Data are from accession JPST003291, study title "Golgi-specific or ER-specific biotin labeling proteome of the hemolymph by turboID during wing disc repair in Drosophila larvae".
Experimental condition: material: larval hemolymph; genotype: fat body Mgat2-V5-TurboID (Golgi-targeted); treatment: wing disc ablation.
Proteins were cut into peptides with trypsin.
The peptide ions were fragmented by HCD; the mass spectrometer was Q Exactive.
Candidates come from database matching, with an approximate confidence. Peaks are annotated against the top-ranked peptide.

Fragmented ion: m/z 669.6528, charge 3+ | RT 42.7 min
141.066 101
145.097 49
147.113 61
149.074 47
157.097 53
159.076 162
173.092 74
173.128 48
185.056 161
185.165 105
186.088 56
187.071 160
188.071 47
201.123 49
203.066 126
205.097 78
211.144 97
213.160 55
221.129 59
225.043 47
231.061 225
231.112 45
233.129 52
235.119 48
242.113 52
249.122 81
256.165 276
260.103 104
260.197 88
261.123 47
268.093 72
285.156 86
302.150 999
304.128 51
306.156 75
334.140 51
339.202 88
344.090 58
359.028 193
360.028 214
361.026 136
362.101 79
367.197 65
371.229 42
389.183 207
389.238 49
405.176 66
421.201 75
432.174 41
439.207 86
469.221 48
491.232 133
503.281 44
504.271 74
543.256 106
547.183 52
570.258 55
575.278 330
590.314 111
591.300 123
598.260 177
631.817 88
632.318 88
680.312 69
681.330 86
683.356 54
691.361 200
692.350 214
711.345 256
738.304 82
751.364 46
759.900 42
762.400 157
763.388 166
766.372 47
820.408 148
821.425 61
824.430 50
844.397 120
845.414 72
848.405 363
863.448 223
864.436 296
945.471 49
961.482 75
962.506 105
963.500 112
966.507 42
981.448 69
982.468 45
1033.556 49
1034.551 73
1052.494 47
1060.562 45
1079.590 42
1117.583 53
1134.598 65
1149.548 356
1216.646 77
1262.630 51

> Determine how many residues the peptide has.
17 residues long.

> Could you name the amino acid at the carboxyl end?
The residue is tryptophan (W).

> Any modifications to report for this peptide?
None.

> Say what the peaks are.
205.097 is y_1 | 302.150 is y_2 | 439.207 is y_3 | 681.330 is y_5 | 844.397 is y_6 | 981.448 is y_7 | 491.232 is y_7²⁺ | 1052.494 is y_8 | 1149.548 is y_9 | 575.278 is y_9²⁺ | 1262.630 is y_10 | 631.817 is y_10²⁺ | 231.061 is b_2 | 362.101 is b_3 | 547.183 is b_5 | 421.201 is y_3-H2O | 344.090 is b_3-H2O | 203.066 is a_2 | 256.165 is int GVV | 285.156 is int QGV | 306.156 is int PAH | 469.221 is int PAHY | 543.256 is int HYEI | 598.260 is int PAHYE | 711.345 is int PAHYEI | 632.318 is y_10²⁺ isotope

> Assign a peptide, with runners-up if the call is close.
1. DDMQGVVLPAHYEIHPW | 99%

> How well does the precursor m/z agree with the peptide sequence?
m/z calculated: 669.6525. Resulting error: +0.5 ppm.

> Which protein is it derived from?
Larval serum protein 2 (Lsp2, Q24388), residues 152 to 168.

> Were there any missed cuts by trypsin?
Count: 0.

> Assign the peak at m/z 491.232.
The m/z 491.232 peak is y_7²⁺, meaning the last 7 residues (HYEIHPW), charge 2+.